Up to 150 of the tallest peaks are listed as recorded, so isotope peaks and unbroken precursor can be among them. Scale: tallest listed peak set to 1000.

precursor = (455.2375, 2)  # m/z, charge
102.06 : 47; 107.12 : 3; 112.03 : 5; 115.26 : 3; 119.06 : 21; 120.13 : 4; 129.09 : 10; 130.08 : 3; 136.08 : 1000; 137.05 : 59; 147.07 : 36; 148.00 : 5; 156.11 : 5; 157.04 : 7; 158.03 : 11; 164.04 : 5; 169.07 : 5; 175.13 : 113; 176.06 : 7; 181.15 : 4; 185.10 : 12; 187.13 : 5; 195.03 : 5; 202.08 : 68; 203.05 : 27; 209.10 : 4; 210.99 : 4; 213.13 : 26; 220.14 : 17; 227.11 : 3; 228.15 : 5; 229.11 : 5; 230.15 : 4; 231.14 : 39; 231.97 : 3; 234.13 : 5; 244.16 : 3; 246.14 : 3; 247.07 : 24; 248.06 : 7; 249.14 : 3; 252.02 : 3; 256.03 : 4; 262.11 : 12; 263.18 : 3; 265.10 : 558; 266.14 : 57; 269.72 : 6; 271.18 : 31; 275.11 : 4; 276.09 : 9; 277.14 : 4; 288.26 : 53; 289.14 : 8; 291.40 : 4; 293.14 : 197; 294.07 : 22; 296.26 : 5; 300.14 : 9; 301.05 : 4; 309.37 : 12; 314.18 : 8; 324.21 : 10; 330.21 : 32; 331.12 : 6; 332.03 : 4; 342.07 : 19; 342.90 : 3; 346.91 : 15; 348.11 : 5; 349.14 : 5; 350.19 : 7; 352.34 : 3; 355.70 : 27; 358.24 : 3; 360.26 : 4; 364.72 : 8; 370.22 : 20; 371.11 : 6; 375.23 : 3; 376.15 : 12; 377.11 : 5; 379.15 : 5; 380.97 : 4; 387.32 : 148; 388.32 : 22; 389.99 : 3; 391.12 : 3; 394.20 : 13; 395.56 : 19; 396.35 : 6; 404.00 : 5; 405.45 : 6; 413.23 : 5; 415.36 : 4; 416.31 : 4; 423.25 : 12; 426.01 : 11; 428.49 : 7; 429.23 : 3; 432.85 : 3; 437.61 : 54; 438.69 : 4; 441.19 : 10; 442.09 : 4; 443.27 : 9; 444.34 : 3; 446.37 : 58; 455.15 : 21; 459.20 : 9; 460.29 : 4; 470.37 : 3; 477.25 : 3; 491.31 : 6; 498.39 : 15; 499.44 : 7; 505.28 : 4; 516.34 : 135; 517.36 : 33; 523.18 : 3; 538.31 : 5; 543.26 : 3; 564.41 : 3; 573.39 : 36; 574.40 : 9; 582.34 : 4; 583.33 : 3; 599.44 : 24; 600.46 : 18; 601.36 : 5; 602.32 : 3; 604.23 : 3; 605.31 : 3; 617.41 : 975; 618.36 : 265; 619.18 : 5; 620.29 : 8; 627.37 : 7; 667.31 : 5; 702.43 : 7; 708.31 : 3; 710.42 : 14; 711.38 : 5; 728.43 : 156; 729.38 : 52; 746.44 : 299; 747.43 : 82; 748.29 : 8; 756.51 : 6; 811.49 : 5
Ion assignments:
y1 +R 175.13
y2 +I 288.26
y3 +V 387.32
y4 +E 516.34
y5 +T 617.41
y6 +E 746.44
b2 +YE 293.14
y2-NH3 271.18
y5-H2O 599.44
y6-H2O 728.43
a2 265.10
precursor-H2O^2 446.37
y3 isotope 388.32
y4 isotope 517.36
y5 isotope 618.36
y6 isotope 747.43
Sequence: YETEVIR
Confidence: 0.99
Chemical formula: C40H64N10O14
Precursor error: +0.1 ppm
Explained intensity: 57%
Backbone bonds with an ion: 6 of 6
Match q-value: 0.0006
Source protein: Large ribosomal subunit protein uL6 (rplF, B8I7Z4)
Protein positions: 165-171
Protein's organism: Ruminiclostridium cellulolyticum
Observed mass: 908.460 Da
Order not fixed by the main ion series: none

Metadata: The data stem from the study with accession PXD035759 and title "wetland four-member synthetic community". Sample details: organism: Ruminiclostridium cellulolyticum + Desulfovibrio vulgaris + Methanospirillum hungatei + Methanosaeta concilii; strain: H10 + Hildenborough + JF-1 + GP6; material: cells (quad-culture cell pellet); medium: modified VM medium with 10 g/L cellulose. The proteins underwent trypsin digestion. Instrument = LTQ Orbitrap Elite; fragmentation = HCD. The fragment scans are low resolution (about ±0.5 m/z).